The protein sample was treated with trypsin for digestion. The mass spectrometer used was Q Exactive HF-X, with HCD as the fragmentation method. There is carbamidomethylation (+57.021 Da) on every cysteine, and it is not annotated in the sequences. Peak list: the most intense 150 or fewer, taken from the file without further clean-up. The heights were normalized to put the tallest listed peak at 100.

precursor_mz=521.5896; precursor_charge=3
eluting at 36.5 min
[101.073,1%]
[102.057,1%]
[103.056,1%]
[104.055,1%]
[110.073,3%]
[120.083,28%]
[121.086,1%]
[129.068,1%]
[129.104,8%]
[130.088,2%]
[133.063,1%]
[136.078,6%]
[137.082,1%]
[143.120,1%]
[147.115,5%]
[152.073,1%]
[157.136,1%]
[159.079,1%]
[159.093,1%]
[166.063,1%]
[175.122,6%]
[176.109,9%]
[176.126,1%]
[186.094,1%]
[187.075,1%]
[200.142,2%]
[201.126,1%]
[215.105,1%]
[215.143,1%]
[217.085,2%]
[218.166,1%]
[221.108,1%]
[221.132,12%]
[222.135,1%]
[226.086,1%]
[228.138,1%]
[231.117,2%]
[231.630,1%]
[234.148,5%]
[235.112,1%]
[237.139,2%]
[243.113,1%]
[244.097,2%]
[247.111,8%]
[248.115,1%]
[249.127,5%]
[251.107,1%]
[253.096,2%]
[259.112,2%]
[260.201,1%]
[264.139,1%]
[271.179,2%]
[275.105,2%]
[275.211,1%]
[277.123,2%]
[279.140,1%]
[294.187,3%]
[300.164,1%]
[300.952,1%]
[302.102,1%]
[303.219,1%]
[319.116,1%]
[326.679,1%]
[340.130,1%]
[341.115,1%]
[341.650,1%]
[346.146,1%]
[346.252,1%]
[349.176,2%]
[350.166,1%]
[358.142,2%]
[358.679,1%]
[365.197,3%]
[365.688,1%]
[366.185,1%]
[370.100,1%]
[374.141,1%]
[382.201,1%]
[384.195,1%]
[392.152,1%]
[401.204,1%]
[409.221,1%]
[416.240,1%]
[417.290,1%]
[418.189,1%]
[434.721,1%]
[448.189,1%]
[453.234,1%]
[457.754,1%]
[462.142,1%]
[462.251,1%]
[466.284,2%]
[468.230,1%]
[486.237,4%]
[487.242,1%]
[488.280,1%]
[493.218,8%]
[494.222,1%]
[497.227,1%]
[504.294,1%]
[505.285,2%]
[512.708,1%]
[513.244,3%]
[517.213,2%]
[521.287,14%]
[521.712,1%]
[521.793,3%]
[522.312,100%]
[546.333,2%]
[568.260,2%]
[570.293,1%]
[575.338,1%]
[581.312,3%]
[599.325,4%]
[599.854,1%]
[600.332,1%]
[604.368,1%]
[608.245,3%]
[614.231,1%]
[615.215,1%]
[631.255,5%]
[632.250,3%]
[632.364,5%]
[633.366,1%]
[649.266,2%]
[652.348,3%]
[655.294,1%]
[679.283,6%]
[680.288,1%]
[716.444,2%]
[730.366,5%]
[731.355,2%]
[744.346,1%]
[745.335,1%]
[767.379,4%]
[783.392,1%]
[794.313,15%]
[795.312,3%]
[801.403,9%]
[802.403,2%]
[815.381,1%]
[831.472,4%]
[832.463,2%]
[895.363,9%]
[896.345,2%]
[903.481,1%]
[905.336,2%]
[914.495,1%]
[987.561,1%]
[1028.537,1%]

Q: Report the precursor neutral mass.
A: M = (m/z − 1.00728) × 3 = 1561.747 Da.

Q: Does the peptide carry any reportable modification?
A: No.

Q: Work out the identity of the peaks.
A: {"101.07": "a1+", "104.06": "imm(M)", "110.07": "imm(H)", "129.10": "y1-H2O+", "130.09": "y1-NH3+", "136.08": "imm(Y)", "137.08": "imm(Y) isotope", "147.12": "y1+", "234.15": "y2+", "235.11": "y4-NH3++", "264.14": "a2+", "275.11": "b2-NH3+", "300.16": "y5++", "340.13": "internal HDS", "349.18": "y3+", "358.14": "internal DQN", "365.69": "y6++", "366.19": "internal IHD", "401.20": "y7++", "453.23": "internal AMIH", "468.23": "y4-H2O+", "486.24": "y4+", "487.24": "y4+ isotope", "497.23": "internal MIHD", "517.21": "b4-H2O+", "570.29": "y10-NH3++", "581.31": "y5-H2O+", "599.33": "y5+", "600.33": "y5+ isotope", "631.26": "b5-H2O+", "649.27": "b5+", "730.37": "y6+", "744.35": "b6-H2O+", "783.39": "y7-H2O+", "801.40": "y7+", "802.40": "y7+ isotope", "815.38": "b7-H2O+", "914.50": "y8+", "1028.54": "y9+"}

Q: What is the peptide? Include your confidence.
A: QYDQNIAMIHDSK
Confidence: 0.99
Another precursor seems to contribute: VHGAPLGVDGIEAAKK, 3+, precursor 521.30. Ions: b2+ 237.14, y2+ 275.21, y3+ 346.25, b4+ 365.20, y4+ 417.29, b5+ 462.25, y5+ 546.33, b6+ 575.34, b7+ 632.36, y7+ 716.44, y8+ 831.47, b10+ 903.48, y10+ 987.56